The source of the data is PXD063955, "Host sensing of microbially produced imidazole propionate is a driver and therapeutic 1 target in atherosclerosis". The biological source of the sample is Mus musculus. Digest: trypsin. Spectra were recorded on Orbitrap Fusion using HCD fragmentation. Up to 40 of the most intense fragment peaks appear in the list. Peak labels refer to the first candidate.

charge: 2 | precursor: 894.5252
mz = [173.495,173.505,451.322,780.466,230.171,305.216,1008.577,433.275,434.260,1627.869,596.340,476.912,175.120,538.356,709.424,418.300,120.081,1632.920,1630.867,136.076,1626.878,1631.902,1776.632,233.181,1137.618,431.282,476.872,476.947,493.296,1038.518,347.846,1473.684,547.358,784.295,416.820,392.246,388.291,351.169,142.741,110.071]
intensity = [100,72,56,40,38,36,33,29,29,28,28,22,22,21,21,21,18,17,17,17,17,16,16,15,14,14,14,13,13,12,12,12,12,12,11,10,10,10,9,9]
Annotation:
- 136.076: imm(Y)
- 305.216: cleaved tag
- 433.275: b1
- 451.322: y1
- 538.356: y2
- 596.340: b2
- 709.424: b3
- 780.466: b4
- 1008.577: b6
- 1137.618: b7
Proposed peptide: [TMTpro]-QYLAIDEISK[TMTpro], probability 0.99
Calculated monoisotopic mass: 1787.0326 Da
Precursor error: +1.8 ppm
Explained intensity: 32%
Protein: Inositol 1,4,5-trisphosphate-gated calcium channel ITPR3 (Itpr3, P70227)
Organism: Mus musculus
Precursor neutral mass: 1787.036 Da
Stretches of unproven order: I5-D6